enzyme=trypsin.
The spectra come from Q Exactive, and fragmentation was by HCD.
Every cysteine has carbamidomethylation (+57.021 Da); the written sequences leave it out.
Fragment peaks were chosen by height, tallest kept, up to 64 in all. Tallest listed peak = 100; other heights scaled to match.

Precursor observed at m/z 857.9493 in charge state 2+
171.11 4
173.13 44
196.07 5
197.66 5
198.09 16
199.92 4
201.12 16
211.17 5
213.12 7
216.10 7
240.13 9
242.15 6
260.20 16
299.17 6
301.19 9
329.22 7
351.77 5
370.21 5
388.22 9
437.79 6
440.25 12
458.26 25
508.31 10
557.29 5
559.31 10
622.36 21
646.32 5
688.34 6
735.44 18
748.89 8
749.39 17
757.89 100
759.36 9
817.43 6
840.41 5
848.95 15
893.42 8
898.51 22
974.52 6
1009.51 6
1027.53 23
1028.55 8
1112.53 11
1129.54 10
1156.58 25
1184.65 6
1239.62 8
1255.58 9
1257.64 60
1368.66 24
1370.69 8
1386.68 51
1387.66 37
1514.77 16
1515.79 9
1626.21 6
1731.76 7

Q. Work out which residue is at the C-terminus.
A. K = lysine.

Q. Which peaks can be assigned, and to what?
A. 260.20 y2 +LK | 508.31 y4 +TF | 622.36 y5 +N | 735.44 y6 +I | 898.51 y7 +Y | 1027.53 y8 +E | 1156.58 y9 +E | 1257.64 y10 +T | 1386.68 y11 +E | 1514.77 y12 +K | 757.89 y12++ | 201.12 b2 +TV | 329.22 b3 +K | 458.26 b4 +E | 559.31 b5 +T | 688.34 b6 +E | 1239.62 y10-H2O | 1368.66 y11-H2O | 748.89 y12-H2O++ | 749.39 y12-NH3++ | 440.25 b4-H2O | 173.13 a2 | 848.95 p-H2O++ | 198.09 internal NT-H2O | 216.10 internal NT

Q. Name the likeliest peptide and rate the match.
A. TVKETEEYINTFLK
Confidence: high
Could also be: none close

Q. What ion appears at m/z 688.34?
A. At m/z 688.34: b6, corresponding to the first 6 residues (TVKETE), charge 1+.

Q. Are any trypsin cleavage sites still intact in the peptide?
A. Cleavage did not occur after K3; the total is 1.

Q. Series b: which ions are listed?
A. b2, b3, b4, b5 and b6.

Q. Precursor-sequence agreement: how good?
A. Theory gives m/z 857.9485; the error is then +0.9 ppm.